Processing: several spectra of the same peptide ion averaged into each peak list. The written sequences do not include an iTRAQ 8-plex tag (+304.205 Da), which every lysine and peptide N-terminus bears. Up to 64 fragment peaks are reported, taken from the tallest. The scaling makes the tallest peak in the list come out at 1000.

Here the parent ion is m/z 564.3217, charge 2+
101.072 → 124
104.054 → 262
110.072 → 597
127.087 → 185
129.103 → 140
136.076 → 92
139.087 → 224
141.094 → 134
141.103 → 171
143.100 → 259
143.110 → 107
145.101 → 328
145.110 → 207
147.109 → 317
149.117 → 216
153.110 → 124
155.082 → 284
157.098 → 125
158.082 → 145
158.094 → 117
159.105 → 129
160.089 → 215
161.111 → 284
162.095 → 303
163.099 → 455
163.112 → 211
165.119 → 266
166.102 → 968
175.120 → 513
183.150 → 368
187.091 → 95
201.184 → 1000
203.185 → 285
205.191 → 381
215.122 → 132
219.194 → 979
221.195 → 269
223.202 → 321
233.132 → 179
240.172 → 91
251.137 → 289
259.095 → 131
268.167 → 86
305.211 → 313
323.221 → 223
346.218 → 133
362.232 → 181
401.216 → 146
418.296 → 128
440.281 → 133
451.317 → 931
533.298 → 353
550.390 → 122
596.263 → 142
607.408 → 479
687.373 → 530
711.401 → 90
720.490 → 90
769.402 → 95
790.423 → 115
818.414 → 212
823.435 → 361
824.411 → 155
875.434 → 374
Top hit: SFTELAR 90%
Chemical formula: C43[13C]7H82N13[15N]O15 | Monoisotopic mass: 1126.6289 Da | Share of listed intensity explained: 6% | Bond coverage: 2 of 6 | From protein: Pyruvate dehydrogenase E1 component (aceE, P0AFG8) | Position in protein: 761-767 | Protein's organism: Escherichia coli | Residues whose order the peaks leave open: S1-E4, L5-A6
Fragment matches: y1-NH3 (158.094); y1 (175.120); intact tag (305.211); b4 (769.402)

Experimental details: This sample is of Escherichia coli origin. MS2 fragmentation method: HCD.